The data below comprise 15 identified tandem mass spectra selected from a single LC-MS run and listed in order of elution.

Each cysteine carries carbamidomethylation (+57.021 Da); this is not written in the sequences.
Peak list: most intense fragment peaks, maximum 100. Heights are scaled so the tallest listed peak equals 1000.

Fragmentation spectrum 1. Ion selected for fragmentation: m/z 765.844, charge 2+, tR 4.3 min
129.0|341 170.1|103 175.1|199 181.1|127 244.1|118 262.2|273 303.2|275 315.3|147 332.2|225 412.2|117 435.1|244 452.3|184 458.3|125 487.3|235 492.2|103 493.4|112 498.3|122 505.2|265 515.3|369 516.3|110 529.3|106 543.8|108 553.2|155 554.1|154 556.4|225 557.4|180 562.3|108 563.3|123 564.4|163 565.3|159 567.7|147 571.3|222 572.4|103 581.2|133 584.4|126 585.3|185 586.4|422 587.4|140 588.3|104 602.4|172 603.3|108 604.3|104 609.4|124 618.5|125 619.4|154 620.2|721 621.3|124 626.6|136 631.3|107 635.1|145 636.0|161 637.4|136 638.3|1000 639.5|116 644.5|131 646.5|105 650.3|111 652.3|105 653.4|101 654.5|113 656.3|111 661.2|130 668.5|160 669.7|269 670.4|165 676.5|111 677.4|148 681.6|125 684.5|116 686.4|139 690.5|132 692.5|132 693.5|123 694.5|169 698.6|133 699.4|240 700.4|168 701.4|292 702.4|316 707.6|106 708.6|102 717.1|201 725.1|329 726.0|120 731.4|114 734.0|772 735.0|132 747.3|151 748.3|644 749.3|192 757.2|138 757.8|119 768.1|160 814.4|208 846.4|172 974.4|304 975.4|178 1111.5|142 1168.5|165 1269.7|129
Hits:
1. NM(+15.99)TGHCDIAPDRK [99%]
Interpreted peaks: y5 at 586.4 | y4 at 515.3 | y1-H2O at 129.0 | y8 at 974.4 | y2 at 303.2 | b2 at 262.2 | y6 at 699.4 | y9 2+ at 556.4 | y7 at 814.4 | b6 at 717.1 | y8 isotope at 975.4 | y10 at 1168.5 | y9 at 1111.5 | y5 isotope at 587.4 | y11 at 1269.7 | y4-NH3 at 498.3 | b2-H2O at 244.1 | y4 isotope at 516.3

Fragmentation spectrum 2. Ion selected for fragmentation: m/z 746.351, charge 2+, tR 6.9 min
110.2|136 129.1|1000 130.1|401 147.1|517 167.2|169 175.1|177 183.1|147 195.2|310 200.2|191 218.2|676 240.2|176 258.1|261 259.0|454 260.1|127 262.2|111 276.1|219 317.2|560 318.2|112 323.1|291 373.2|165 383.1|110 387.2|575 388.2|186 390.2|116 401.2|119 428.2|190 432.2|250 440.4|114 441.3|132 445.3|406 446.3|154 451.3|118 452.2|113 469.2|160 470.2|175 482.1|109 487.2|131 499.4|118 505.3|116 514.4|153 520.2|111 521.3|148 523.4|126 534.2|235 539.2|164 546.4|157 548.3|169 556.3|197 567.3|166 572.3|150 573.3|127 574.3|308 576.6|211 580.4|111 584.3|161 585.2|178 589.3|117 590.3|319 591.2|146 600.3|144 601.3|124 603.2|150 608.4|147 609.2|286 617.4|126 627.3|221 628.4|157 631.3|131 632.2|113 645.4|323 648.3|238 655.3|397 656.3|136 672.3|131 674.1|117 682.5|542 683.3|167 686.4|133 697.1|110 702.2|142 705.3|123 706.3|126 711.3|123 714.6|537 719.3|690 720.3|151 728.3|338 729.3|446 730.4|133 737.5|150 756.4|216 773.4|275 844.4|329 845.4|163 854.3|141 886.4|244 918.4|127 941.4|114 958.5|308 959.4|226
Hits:
1. (-17.03)-QM(+15.99)QM(+15.99)NAQAEKVAK [99%]
Interpreted peaks: y1-H2O at 129.1 | b6 at 719.3 | y2 at 218.2 | b3 at 387.2 | y3 at 317.2 | y1 at 147.1 | b2 at 259.0 | y4 at 445.3 | y8 at 844.4 | y6 at 645.4 | y9 at 958.5 | y5 at 574.3 | y7 at 773.4 | b5 at 648.3 | b4 at 534.2 | y9 isotope at 959.4 | y7-NH3 at 756.4 | y5-H2O at 556.3 | b3 isotope at 388.2 | y8 isotope at 845.4 | y4 isotope at 446.3 | b6 isotope at 720.3 | parent-H2O 2+ at 737.5 | b6-NH3 at 702.2 | b8 at 918.4

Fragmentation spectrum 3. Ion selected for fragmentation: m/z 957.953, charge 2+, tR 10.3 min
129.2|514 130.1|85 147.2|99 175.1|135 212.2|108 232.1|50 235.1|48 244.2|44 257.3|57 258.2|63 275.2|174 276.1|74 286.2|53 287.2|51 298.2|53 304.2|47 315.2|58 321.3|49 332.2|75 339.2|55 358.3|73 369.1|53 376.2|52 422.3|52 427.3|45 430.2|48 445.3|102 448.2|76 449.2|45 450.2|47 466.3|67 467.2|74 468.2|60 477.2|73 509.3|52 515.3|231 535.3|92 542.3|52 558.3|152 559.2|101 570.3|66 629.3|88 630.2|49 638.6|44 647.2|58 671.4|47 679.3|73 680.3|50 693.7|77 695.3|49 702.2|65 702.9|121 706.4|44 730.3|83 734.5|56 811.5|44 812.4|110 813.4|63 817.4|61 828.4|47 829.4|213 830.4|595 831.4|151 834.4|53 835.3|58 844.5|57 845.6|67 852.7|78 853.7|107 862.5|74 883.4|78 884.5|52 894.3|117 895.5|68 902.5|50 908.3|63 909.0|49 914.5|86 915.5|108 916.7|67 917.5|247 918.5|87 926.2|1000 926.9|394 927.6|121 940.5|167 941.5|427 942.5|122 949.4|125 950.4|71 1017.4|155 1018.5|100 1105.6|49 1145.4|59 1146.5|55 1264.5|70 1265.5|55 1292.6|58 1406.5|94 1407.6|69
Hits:
1. SGSTDQAVRDQFNSM(+15.99)KK [99%]
Interpreted peaks: y1-H2O at 129.2 | y2 at 275.2 | b10 at 1017.4 | b6-H2O at 558.3 | b10 isotope at 1018.5 | y1 at 147.2 | b13 at 1406.5 | b7-H2O at 629.3 | y16 2+ at 914.5 | b5 at 448.2 | b13 isotope at 1407.6 | y2-NH3 at 258.2 | b11 at 1145.4 | b4-H2O at 315.2 | b7 at 647.2 | b12 at 1292.6 | y2-H2O at 257.3 | y4 at 509.3 | y3 at 422.3 | b9 at 902.5 | b3 at 232.1 | b5-H2O at 430.2

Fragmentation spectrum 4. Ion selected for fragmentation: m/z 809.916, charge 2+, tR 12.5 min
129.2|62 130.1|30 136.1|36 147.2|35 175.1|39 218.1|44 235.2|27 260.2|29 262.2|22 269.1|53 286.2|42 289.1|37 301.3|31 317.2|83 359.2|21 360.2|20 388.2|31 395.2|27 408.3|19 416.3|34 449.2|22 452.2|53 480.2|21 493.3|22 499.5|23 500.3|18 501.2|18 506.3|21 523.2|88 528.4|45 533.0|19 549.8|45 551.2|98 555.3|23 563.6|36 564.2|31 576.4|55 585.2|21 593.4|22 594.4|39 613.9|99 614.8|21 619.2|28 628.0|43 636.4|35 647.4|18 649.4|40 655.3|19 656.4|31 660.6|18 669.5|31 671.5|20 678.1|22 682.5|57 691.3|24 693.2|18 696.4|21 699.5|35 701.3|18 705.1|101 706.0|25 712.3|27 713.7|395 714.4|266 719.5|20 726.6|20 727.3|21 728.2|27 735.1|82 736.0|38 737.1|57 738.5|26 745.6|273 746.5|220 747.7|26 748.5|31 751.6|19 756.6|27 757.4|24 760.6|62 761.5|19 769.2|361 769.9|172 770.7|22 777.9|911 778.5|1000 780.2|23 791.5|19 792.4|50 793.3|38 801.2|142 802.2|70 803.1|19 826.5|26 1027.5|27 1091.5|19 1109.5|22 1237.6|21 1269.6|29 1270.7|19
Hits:
1. ERLEALREEQM(+15.99)AK [90%]
Interpreted peaks: y12 2+ at 745.6 | parent-H2O 2+ at 801.2 | y1-H2O at 129.2 | b2-NH3 at 269.1 | b4 at 528.4 | y2 at 218.1 | b2 at 286.2 | y1 at 147.2 | b6 at 712.3 | y4 at 493.3 | b9-NH3 at 1109.5 | b10-NH3 at 1237.6

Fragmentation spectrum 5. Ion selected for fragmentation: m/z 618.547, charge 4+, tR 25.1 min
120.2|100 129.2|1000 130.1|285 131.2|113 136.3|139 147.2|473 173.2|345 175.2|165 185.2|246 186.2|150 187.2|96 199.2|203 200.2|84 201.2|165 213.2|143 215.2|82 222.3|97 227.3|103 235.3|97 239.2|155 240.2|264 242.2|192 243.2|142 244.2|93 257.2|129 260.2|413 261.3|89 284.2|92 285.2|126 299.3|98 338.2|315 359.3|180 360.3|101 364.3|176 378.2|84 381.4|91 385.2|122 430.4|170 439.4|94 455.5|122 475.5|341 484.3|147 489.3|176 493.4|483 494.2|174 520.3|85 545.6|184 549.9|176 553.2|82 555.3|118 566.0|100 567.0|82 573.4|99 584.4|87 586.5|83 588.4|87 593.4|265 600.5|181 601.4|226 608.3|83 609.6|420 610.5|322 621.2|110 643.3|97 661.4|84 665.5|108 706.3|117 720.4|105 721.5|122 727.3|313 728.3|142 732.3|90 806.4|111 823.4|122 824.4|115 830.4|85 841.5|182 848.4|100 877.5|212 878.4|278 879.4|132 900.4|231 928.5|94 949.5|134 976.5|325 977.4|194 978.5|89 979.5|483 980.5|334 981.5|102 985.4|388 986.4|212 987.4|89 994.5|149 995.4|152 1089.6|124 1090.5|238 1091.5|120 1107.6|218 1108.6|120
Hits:
1. LLKENNCDSVISLGGGSPHDCAK [99%]
Interpreted peaks: y1-H2O at 129.2 | y4 or y10 2+ at 493.4 | y1 at 147.2 | y10 at 985.4 | b3-NH3 at 338.2 | y6 at 727.3 | y12 2+ at 593.4 | y10 isotope at 986.4 | a2 at 199.2 | y11 2+ at 549.9 | y19 2+ at 994.5 | b4 at 484.3 | y6 isotope at 728.3 | b2 at 227.3 | y9 at 928.5 | y3 at 378.2

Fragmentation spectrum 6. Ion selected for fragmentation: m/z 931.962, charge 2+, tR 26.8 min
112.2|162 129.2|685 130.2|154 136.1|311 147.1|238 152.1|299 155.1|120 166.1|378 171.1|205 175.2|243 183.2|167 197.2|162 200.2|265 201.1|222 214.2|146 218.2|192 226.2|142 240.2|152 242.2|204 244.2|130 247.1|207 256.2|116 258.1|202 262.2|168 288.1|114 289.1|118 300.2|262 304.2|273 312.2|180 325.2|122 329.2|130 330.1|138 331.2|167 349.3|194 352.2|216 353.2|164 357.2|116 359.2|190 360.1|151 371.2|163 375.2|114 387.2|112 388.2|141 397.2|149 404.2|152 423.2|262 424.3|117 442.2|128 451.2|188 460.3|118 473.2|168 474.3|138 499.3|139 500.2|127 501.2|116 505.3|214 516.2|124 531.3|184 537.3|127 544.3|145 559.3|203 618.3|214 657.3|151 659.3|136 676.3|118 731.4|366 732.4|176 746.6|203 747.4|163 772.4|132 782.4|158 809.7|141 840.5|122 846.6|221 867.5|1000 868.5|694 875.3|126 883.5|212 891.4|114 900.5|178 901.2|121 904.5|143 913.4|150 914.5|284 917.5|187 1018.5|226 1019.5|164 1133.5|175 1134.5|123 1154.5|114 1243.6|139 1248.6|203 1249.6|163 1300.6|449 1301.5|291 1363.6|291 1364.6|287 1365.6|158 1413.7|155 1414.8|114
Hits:
1. QLQNM(+15.99)NM(+15.99)AQLQAEIAK [99%]
Interpreted peaks: y1-H2O at 129.2 | y2-H2O at 200.2 | y1 at 147.1 | b3-H2O at 352.2 | b2 at 242.2 | y2 at 218.2 | y5 at 531.3 | y8 at 900.5 | y3 at 331.2 | a2 at 214.2 | y6 at 659.3 | y7 at 772.4 | b7-NH3 at 875.3 | y4 at 460.3

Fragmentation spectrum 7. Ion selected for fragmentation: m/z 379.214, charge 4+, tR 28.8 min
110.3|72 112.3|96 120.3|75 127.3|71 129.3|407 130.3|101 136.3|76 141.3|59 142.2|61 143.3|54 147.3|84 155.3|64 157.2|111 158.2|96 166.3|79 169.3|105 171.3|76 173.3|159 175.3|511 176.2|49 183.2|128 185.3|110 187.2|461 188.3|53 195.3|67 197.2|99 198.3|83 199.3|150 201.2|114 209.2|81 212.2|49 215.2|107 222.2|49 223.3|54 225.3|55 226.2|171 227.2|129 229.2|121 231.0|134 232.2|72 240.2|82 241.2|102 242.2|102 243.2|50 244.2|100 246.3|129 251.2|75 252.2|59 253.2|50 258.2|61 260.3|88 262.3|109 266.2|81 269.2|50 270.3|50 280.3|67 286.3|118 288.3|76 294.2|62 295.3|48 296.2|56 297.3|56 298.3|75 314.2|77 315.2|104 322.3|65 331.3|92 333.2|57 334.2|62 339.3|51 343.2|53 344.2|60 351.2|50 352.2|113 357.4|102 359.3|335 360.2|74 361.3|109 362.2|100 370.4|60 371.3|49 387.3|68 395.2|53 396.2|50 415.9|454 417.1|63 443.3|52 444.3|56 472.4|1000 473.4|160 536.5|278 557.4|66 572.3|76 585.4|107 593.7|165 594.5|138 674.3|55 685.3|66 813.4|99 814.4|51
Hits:
1. LDVDKLGALEERR [99%]
Interpreted peaks: y8 2+ at 472.4 | y1 at 175.3 | y7 2+ at 415.9 | y9 2+ at 536.5 | y10 2+ at 593.7 | b2 at 229.2 | a2 at 201.2 | y2 at 331.3

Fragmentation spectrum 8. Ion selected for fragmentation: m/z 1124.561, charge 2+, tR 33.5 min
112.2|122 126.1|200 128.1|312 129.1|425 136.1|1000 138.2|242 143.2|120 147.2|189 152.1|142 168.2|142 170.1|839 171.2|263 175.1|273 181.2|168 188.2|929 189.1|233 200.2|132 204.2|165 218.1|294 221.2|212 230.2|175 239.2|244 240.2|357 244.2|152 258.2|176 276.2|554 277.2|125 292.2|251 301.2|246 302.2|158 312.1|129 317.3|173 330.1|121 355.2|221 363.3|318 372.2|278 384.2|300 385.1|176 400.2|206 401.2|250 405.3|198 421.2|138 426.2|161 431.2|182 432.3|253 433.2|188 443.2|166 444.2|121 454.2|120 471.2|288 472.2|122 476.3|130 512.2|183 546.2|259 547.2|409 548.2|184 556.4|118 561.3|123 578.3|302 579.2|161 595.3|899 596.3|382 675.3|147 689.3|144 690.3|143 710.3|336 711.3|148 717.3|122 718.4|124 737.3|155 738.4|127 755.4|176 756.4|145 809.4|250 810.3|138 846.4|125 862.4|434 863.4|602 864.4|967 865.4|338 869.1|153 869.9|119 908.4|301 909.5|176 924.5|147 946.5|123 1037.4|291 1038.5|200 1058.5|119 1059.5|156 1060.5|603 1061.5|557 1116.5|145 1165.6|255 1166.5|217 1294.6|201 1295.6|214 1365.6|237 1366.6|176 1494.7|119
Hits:
1. AVNDAIAEM(+15.99)QKDGTLQALSEK [90%]
Interpreted peaks: y11 2+ at 595.3 | y10 at 1061.5 | y2 at 276.2 | y1-H2O at 129.1 | y5 at 547.2 | y3 at 363.3 | b5 at 471.2 | a4 at 372.2 | b2 at 171.2 | b4 at 400.2 | y1 at 147.2 | y5 isotope at 548.2 | y2-H2O at 258.2 | a5 at 443.2 | b10 at 1059.5 | y6 at 675.3 | y4 at 476.3 | y9 at 946.5 | b5 isotope at 472.2 | a2 at 143.2 | b5-NH3 at 454.2 | a6 at 556.4

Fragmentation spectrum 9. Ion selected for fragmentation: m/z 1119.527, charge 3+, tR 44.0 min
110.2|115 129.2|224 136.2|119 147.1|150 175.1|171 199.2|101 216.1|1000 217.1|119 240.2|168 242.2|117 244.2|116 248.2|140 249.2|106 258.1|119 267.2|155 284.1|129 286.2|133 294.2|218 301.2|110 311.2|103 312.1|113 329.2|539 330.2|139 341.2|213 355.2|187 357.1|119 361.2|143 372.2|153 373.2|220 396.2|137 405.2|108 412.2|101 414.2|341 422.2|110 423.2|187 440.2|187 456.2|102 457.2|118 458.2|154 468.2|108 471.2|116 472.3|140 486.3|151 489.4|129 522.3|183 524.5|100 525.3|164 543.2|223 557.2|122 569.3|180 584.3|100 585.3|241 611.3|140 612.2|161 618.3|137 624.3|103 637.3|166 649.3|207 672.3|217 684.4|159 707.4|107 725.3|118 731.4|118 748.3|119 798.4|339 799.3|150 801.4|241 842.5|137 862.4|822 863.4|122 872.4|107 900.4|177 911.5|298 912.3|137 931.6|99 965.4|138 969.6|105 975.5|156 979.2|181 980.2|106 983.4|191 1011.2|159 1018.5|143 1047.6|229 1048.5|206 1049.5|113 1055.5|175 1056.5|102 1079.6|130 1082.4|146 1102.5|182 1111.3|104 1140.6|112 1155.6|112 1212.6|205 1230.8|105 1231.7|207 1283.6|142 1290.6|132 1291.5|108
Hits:
1. TNLAGLM(+15.99)DGYFHHEASIEGGQHLNVNVM(+15.99)NR [90%]
Interpreted peaks: b2 at 216.1 | y7 at 862.4 | b3 at 329.2 | y5 at 649.3 | b5-NH3 at 440.2 | y1 at 175.1 | y18 2+ at 1011.2 | y8 at 975.5 | y15 2+ or y22 3+ at 842.5 | y19 2+ at 1079.6 | y7 isotope at 863.4 | Imm-Y at 136.2 | y6 at 748.3 | b5 at 457.2 | Imm-H at 110.2 | b3-NH3 at 312.1 | a3 at 301.2 | b3-H2O at 311.2

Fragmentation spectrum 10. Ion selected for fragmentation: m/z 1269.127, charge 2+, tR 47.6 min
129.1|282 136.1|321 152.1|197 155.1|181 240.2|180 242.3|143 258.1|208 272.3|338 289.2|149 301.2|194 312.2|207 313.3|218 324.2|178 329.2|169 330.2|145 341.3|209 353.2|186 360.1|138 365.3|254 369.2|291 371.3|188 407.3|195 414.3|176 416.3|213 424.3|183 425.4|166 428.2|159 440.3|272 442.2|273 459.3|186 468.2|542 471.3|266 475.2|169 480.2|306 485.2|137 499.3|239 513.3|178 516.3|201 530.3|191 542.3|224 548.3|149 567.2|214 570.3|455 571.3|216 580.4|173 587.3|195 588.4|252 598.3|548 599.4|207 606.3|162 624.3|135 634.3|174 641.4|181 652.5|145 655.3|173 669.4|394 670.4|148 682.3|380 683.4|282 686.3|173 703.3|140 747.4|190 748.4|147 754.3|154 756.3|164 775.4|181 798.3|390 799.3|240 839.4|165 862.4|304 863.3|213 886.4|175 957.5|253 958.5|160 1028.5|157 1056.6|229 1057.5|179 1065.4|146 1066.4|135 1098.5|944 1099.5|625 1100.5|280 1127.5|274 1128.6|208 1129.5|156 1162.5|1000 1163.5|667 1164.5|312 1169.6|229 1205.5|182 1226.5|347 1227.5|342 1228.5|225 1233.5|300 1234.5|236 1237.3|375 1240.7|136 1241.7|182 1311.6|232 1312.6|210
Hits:
1. KELAGVAGCAVAIAPPEM(+15.99)YIDM(+15.99)AK [99%]
Interpreted peaks: b6 at 598.3 | a6 at 570.3 | b7 at 669.4 | y10 at 1226.5 | Imm-Y at 136.1 | y4 at 480.2 | b12 at 1127.5 | b4 at 442.2 | a5 at 471.3 | y3 at 365.3 | b10 at 957.5 | b5 at 499.3 | b14 at 1311.6 | b11 at 1056.6 | b14 isotope at 1312.6 | b12 isotope at 1128.6 | b2 at 258.1 | b6 isotope at 599.4 | b3 at 371.3 | b3-H2O at 353.2 | b4-H2O at 424.3 | a7 at 641.4 | b11 isotope at 1057.5 | a4 at 414.3 | b9 at 886.4 | b6-H2O at 580.4 | y6 at 756.3 | b10 isotope at 958.5 | a11 at 1028.5 | y9 at 1129.5 | b7 isotope at 670.4 | b13 at 1240.7

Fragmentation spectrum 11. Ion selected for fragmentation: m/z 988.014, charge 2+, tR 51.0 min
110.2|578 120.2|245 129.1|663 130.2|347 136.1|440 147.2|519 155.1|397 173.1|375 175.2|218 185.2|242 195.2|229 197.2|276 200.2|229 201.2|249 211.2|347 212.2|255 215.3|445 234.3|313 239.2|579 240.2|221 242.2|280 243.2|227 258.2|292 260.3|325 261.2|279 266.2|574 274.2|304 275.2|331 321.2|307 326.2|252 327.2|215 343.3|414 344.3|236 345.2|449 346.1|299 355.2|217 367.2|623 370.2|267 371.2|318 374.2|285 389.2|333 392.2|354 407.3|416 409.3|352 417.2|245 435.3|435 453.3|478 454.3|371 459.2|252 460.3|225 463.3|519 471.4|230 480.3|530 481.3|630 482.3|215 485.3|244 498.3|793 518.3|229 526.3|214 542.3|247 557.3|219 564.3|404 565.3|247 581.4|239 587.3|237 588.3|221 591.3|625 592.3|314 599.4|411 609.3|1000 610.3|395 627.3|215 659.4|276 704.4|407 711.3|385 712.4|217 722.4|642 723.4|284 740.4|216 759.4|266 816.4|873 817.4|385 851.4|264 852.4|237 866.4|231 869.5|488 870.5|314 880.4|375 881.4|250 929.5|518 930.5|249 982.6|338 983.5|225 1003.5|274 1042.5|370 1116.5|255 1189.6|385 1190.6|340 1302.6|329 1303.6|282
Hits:
1. EITHQLFLLGCGAQM(+15.99)LK [99%]
Interpreted peaks: b5 at 609.3 | y14 2+ at 816.4 | y1-H2O at 129.1 | b6 at 722.4 | b4 at 481.3 | b5-H2O at 591.3 | Imm-H at 110.2 | y1 at 147.2 | b4-H2O at 463.3 | b7 at 869.5 | a2 at 215.3 | y3 at 407.3 | b6-H2O at 704.4 | b5 isotope at 610.3 | y8 at 880.4 | b8 at 982.6 | y3-H2O at 389.2 | y2 at 260.3 | b5-H2O isotope at 592.3 | b7 isotope at 870.5 | b6 isotope at 723.4 | y2-H2O at 242.2 | b7-H2O at 851.4 | b3-H2O at 326.2 | y8 isotope at 881.4 | Imm-F at 120.2 | a5 at 581.4 | y4-NH3 at 518.3 | b8 isotope at 983.5 | y11 2+ at 627.3 | b4 isotope at 482.3

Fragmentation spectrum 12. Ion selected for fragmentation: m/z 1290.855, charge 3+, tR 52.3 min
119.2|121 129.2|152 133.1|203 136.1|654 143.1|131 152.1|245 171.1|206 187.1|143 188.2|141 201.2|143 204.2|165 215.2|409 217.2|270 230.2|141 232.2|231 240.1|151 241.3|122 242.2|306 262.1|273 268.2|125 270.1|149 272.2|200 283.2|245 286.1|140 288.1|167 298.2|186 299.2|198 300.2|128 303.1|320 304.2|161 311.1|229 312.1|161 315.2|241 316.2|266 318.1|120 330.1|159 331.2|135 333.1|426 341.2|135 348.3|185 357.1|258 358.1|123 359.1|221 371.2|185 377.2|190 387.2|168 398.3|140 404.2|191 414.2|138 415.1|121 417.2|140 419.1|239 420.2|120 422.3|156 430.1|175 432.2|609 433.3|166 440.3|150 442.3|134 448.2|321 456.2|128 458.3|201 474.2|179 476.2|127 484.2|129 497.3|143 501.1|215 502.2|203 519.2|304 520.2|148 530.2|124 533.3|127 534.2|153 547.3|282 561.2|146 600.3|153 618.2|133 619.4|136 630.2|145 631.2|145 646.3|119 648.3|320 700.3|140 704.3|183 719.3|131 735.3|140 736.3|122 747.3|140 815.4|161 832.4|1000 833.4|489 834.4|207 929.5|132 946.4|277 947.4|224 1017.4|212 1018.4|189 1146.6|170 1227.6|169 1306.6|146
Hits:
1. VDTCAAEFATDTAYM(+15.99)YSTYEEECEANPSTDREK [90%]
Interpreted peaks: y7 at 832.4 | Imm-Y at 136.1 | y3 at 432.2 | y7 isotope at 833.4 | b2 at 215.2 | a4 or b8 2+ at 448.2 | y5 at 648.3 | a5 at 519.2 | y4 at 547.3 | y8 at 946.4 | b3 at 316.2 | y9 at 1017.4 | b3-H2O at 298.2 | y10 at 1146.6 | a3 at 288.1 | y3 isotope at 433.3 | y11 at 1306.6 | a2 at 187.1 | y6 at 735.3 | b7 at 747.3 | y3-H2O at 414.2 | b6 at 618.2 | a7 at 719.3 | b4 at 476.2 | y4-NH3 at 530.2

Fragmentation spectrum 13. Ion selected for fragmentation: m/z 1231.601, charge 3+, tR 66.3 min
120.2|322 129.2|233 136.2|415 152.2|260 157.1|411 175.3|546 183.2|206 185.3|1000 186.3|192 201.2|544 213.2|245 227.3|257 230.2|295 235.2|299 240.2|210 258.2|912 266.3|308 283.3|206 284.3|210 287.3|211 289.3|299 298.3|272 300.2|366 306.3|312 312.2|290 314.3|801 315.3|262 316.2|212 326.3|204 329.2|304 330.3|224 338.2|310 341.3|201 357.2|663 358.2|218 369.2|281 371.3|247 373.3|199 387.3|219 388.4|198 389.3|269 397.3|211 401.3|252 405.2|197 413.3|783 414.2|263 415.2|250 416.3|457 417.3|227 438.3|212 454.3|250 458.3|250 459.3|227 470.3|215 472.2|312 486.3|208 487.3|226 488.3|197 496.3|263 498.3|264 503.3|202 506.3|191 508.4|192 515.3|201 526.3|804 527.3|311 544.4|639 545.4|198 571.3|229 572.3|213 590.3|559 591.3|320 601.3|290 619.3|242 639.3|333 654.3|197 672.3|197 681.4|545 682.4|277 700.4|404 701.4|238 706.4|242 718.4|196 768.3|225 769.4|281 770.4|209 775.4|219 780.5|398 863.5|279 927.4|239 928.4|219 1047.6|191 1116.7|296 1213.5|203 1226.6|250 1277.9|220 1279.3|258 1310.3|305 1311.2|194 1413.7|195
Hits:
1. LAEVTGFPCVPAEDLIEATSDCGAYVM(+15.99)VHGALKR [90%]
Interpreted peaks: b2 at 185.3 | y5-H2O at 526.3 | b3 at 314.3 | b4 at 413.3 | y5 at 544.4 | y1 at 175.3 | y6 at 681.4 | y3 at 416.3 | Imm-Y at 136.2 | a2 or y1-H2O at 157.1 | b7-H2O at 700.4 | y7 at 780.5 | Imm-F at 120.2 | y5-H2O isotope at 527.3 | y24 2+ at 1310.3 | y6 isotope at 682.4 | b5-H2O at 496.3 | b4 isotope at 414.2 | y2 2+ at 152.2 | y8 at 927.4 | b7-H2O isotope at 701.4 | b6 at 571.3 | y4 at 487.3 | y4-NH3 at 470.3 | a5 at 486.3 | y6 2+ at 341.3 | y5 isotope at 545.4 | b7 at 718.4 | y19 2+ at 1047.6

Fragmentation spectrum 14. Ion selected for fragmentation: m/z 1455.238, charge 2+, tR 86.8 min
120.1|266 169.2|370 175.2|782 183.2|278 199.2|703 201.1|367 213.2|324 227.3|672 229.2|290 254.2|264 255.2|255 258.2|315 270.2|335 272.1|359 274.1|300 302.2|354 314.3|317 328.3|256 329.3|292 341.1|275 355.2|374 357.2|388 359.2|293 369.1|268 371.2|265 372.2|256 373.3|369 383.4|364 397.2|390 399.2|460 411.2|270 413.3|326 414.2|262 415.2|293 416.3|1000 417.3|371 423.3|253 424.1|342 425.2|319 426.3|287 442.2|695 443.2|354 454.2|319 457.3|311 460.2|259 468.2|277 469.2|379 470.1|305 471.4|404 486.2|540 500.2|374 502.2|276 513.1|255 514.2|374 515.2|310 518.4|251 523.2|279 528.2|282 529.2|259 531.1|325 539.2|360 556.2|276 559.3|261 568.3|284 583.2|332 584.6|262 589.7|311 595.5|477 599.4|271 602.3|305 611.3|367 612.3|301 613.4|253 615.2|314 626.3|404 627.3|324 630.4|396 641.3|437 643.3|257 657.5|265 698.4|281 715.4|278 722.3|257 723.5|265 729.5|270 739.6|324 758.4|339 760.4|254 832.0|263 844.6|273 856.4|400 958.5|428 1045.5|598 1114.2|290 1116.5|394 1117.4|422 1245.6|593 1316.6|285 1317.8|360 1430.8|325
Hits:
1. (-17.03)-QPVYNPATGDVLLEIAEASAEQVDAAVR [98%]
Interpreted peaks: y4 at 416.3 | y1 at 175.2 | y10 at 1045.5 | y12 at 1245.6 | y9 at 958.5 | y6 at 630.4 | y11 at 1116.5 | y4 isotope at 417.3 | y7 at 758.4 | b4-NH3 at 454.2 | y2 at 274.1 | y13 at 1316.6 | b5-NH3 at 568.3 | y14 2+ at 715.4 | y3-NH3 at 328.3

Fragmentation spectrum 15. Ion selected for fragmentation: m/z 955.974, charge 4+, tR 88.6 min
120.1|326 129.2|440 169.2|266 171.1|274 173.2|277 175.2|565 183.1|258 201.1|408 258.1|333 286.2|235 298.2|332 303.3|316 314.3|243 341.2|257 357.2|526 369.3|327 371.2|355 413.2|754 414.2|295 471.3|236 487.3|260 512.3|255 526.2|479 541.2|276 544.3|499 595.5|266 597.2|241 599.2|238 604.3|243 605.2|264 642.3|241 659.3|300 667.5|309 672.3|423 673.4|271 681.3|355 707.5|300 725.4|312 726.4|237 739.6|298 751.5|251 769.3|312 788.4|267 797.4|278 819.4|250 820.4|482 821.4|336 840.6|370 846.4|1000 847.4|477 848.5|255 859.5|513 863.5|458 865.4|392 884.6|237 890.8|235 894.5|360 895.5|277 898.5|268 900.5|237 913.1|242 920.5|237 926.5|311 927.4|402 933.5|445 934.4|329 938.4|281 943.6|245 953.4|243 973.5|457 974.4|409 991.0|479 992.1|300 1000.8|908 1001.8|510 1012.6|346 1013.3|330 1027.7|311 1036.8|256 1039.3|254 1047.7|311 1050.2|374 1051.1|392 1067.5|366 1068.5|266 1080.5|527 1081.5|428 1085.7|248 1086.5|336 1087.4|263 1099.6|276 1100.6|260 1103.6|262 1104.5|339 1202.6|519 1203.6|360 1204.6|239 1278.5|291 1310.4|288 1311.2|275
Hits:
1. KLAEVTGFPCVPAEDLIEATSDCGAYVM(+15.99)VHGALKR [99%]
Interpreted peaks: b8 at 846.4 | y1 at 175.2 | b11 at 1202.6 | y5 at 544.3 | y18 2+ at 991.0 | b8 isotope at 847.4 | y8 at 927.4 | b11 isotope at 1203.6 | y6 at 681.3 | y20 2+ at 1104.5 | Imm-F at 120.1 | y2 at 303.3 | y17 2+ at 926.5 | y19 2+ at 1047.7 | y13 2+ at 739.6 | y24 2+ at 1310.4 | b5 at 541.2 | y10 2+ at 595.5 | b10 at 1103.6 | y4 at 487.3 | y6 2+ or b7-H2O 2+ at 341.2 | b9 at 943.6 | b6 at 642.3

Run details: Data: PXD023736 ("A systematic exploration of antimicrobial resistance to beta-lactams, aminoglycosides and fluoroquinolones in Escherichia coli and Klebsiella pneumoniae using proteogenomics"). The sample was sourced from Escherichia coli. Clinical Escherichia coli and Klebsiella pneumoniae isolates were profiled by whole genome sequencing, broth microdilution susceptibility testing and shotgun proteomics to see which antimicrobial resistance proteins can be detected by LC-MS/MS and explain resistance to beta-lactams, aminoglycosides and fluoroquinolones. Protein abundances, including porins, were compared between resistant and susceptible isolates. Experimental condition: material: cell pellet; medium: Mueller-Hinton II broth; time: overnight culture. For digestion, trypsin was used. Instrument: Orbitrap Fusion Lumos; fragmentation: HCD. Low-resolution MS/MS; allow 0.5 m/z on fragment masses.